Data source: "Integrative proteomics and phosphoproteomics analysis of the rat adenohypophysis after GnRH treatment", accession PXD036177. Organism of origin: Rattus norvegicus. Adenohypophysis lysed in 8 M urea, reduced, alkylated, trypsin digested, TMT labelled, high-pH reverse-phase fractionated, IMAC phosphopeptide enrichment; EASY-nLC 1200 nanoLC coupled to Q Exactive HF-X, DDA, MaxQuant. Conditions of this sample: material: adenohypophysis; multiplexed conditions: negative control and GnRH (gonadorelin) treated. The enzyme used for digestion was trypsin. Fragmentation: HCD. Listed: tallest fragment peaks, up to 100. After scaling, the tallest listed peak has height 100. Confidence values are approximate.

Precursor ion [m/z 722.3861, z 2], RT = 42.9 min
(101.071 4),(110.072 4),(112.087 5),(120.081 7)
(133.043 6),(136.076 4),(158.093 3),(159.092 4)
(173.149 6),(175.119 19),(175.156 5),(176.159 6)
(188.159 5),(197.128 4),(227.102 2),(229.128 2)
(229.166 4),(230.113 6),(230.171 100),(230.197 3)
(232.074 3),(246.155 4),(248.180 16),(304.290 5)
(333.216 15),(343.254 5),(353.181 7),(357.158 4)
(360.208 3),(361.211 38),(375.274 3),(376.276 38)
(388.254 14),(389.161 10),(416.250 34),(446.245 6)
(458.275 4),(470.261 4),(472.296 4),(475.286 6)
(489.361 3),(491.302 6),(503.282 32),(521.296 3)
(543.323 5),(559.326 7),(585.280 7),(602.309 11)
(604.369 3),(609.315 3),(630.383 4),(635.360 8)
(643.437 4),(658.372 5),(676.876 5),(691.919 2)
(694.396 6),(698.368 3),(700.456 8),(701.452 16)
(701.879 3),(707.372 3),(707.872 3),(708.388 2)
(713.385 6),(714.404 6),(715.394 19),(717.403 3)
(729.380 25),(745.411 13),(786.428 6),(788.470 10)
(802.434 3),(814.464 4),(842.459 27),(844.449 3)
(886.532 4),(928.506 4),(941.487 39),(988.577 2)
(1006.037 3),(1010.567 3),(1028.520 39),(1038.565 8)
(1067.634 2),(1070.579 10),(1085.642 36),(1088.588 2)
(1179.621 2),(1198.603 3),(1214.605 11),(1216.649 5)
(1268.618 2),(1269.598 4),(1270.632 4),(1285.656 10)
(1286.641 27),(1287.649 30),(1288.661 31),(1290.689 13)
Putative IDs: {"(+229.16)-WSPELPVC(+57.02)AR": "99%"}
Formula: C62[13C]4H103N16[15N]O17S
Error: +2.3 ppm
Intensity explained: 43%
From protein: Beta-2-glycoprotein 1 (Apoh, P26644)
Measured neutral mass: 1442.758 Da
Order taken from the database: P3-E4, P6-C8
Fragment ions: 230.17 (cleaved tag), 941.49 (y8), 1028.52 (y9), 416.25 (b1), 503.28 (b2), 842.46 (b5), 729.38 (b4), 715.39 (y6), 175.12 (y1), 388.25 (a1), 602.31 (y5), 389.16 (y3-NH3), 585.28 (y5-NH3), 713.39 (precursor-H2O 2+), 475.29 (a2), 133.04 (immonium C(cam)), 112.09 (immonium R-NH3), 159.09 (immonium W), 246.16 (y2), 357.16 (internal-PVC(+57.02)), 814.46 (a5), 158.09 (y1-NH3), 698.37 (y6-NH3), 1198.60 (b8), 229.13 (y2-NH3)